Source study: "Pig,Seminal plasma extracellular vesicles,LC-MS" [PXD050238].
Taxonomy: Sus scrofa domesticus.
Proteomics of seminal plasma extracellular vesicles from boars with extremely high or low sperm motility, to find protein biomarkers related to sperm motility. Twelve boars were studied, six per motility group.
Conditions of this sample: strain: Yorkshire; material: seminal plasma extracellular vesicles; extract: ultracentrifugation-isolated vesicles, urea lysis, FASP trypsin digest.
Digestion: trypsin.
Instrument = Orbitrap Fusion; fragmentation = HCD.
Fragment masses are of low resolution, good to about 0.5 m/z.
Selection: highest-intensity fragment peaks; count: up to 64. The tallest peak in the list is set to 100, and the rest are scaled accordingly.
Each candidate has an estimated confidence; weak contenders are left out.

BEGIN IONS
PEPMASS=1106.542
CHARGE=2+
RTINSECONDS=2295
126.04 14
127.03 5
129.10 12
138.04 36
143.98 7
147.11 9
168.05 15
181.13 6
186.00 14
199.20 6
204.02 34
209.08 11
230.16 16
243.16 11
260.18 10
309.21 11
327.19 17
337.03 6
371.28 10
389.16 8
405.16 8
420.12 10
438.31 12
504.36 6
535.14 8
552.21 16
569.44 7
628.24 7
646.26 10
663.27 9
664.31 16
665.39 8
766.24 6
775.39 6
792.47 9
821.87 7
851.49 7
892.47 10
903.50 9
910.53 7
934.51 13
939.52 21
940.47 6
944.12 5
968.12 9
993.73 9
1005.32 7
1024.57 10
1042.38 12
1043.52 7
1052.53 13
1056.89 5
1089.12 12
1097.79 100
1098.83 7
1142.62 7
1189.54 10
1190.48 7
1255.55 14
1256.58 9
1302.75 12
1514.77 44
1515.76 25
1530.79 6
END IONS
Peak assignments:
147.11  y1
260.18  y2
389.16  y3
504.36  y4
664.31  y5
792.47  y6
939.52  y7
1052.53  y8
1189.54  y9
1302.75  y10
1514.77  y12
821.87  y13^2
993.73  y16^2
1042.38  y17^2
910.53  b8
129.10  y1-H2O
243.16  y2-NH3
371.28  y3-H2O
646.26  y5-H2O
775.39  y6-NH3
209.08  b2-H2O
438.31  b4-H2O
552.21  b5-H2O
892.47  b8-H2O
1142.62  b10-H2O
1530.79  b13-H2O
199.20  a2
1097.79  precursor-H2O^2
665.39  y5 isotope
940.47  y7 isotope
1190.48  y9 isotope
1515.76  y12 isotope
Possible sequences:
1) EPTQNKPDLHLFQC(cam)DEIK (confidence 0.99)
Monoisotopic mass: 2211.0630 Da
Backbone bonds with an ion: 14 of 17
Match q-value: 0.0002
Observed mass: 2211.069 Da
Stretches of unproven order: T3-N5, P7-D8